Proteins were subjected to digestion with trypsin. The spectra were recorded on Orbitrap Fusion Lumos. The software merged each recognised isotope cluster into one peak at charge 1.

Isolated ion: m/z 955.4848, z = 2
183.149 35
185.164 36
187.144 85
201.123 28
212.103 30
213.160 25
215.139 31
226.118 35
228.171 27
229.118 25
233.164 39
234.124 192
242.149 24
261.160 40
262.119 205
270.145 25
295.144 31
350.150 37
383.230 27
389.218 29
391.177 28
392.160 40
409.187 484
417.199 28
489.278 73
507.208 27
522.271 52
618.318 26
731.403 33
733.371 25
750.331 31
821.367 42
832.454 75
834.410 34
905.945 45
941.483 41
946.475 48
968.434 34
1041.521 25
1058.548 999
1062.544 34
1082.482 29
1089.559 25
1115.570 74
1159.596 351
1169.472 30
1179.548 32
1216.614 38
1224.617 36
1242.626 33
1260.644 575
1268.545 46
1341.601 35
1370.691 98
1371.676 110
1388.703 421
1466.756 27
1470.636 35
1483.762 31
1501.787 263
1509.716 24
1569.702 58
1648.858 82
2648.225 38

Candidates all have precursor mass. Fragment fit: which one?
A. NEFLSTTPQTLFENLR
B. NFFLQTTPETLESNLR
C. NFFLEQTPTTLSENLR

Candidate B. Matched b and y ions: 0 for A, 13 for B and 10 for C.

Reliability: almost certain
Fragment ions: 187.14 [internal-TL-28], 215.14 [internal-TL], 233.16 [internal-FL-28], 234.12 [a2], 242.15 [internal-LQ], 261.16 [internal-FL], 262.12 [b2], 295.14 [internal-FF], 389.22 [internal-FLQ], 391.18 [b3-18], 392.16 [b3-17], 409.19 [b3], 489.28 [y4], 522.27 [b4], 618.32 [y5], 731.40 [y6], 733.37 [b6-18], 832.45 [y7], 834.41 [b7-18], 946.48 [precursor-18^2], 1041.52 [y9-17], 1058.55 [y9], 1159.60 [y10], 1242.63 [y11-18], 1260.64 [y11], 1370.69 [y12-18], 1371.68 [y12-17], 1388.70 [y12], 1483.76 [y13-18], 1501.79 [y13], 1648.86 [y14]